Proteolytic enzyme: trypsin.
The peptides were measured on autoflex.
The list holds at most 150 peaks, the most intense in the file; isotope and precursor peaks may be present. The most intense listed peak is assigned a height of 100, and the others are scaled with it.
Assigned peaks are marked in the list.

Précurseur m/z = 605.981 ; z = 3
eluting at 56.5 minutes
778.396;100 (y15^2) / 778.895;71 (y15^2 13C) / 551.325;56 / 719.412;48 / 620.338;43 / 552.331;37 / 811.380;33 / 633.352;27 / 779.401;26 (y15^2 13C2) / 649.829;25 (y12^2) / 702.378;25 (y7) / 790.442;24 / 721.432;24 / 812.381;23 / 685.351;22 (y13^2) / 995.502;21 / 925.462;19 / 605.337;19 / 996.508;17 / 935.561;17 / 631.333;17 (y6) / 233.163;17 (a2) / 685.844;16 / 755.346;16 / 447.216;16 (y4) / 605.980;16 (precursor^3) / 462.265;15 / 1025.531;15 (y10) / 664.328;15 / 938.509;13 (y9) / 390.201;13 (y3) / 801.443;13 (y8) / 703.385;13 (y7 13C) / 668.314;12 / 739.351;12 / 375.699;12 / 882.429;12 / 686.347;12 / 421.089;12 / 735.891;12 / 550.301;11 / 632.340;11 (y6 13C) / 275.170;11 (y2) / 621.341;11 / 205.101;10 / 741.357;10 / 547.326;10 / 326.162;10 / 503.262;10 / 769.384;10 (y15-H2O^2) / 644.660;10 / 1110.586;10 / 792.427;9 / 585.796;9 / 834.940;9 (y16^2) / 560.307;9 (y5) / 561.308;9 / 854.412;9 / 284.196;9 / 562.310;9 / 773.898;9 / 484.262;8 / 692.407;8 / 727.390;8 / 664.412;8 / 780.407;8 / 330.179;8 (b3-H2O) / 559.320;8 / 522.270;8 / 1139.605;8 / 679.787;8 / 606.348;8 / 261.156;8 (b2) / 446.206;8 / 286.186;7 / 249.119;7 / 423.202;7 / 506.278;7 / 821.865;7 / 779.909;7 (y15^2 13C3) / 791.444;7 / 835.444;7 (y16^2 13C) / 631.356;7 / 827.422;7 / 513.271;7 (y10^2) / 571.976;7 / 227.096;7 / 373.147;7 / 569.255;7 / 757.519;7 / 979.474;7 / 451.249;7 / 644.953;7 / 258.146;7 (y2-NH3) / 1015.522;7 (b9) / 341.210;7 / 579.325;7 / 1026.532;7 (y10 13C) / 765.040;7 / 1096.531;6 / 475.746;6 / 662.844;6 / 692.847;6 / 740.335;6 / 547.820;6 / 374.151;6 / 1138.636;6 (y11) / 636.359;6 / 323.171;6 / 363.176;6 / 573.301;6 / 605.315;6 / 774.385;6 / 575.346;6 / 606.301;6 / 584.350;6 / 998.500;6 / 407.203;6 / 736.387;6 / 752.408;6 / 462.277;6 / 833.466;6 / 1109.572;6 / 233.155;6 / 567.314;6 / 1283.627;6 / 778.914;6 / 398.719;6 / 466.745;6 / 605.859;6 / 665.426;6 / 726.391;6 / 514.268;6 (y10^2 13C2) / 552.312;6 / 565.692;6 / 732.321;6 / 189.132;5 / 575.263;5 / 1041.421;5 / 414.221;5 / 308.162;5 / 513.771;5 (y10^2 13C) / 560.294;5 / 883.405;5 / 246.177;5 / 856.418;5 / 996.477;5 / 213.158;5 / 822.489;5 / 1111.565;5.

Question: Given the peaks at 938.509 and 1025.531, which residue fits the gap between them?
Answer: The gap is 87.022, which matches serine (S), residue mass 87.032.

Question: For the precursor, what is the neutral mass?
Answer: The m/z less the proton mass (1.00728), all multiplied by 3, is 1814.921 Da.

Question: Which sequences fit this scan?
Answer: FISVAC(+57.02)ISHVAAIGDQK
Confidence: 99%

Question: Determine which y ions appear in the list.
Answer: y2, y3, y4, y5, y6, y7, y8, y9, y10, y11, y12, y13, y15 and y16.

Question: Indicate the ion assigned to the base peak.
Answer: m/z 778.396, ion y15^2, the last 15 residues (SVACISHVAAIGDQK), charge 2+.